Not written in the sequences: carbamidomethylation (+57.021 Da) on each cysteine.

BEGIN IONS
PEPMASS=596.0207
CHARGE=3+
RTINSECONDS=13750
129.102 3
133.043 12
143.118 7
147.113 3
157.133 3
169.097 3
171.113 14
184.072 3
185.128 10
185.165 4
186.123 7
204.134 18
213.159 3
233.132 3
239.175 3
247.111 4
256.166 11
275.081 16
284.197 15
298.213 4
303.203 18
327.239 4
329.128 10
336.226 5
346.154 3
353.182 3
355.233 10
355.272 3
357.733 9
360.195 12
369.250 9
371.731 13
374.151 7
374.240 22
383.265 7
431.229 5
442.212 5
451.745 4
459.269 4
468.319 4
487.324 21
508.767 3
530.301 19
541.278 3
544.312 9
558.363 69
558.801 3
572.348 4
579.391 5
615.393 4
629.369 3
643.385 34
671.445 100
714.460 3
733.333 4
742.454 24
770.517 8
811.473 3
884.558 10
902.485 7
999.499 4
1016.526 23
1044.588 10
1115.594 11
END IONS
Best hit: VALVM[+15.9949]IVCNVIAIAVGK - strong
Formula: C80H144N20O21S2
Calculated mass: 1785.0256 Da
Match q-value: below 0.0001
Precursor neutral mass: 1785.040 Da
Assigned peaks:
147.11	y1
204.13	y2
303.20	y3
374.24	y4
487.32	y5
558.36	y6
671.45	y7
336.23	y7 2+
770.52	y8
884.56	y9
1044.59	y10
171.11	b2
284.20	b3
383.27	b4
530.30	b5
643.39	b6
742.45	b7
902.49	b8
1016.53	b9
1115.59	b10
129.10	y1-H2O
186.12	y2-H2O
579.39	b6-CH4SO
999.50	b9-NH3
143.12	a2
355.27	a4
615.39	a6
714.46	a7
157.13	internal AL-CO
185.13	internal AL
185.17	internal LV-CO
213.16	internal LV
247.11	internal VM[+15.9949]
256.17	internal AIA
275.08	internal CN
298.21	internal IAI
355.23	internal AIAV
360.20	internal LVM[+15.9949]
369.25	internal IAIA
374.15	internal VCN
133.04	Imm-C(cam)

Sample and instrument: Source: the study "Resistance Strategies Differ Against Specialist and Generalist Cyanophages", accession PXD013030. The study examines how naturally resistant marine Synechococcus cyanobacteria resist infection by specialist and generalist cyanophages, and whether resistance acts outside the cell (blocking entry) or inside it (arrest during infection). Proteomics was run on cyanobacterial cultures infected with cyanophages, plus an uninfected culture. The digest was prepared with trypsin. Precursors were fragmented using HCD; instrument: Q Exactive.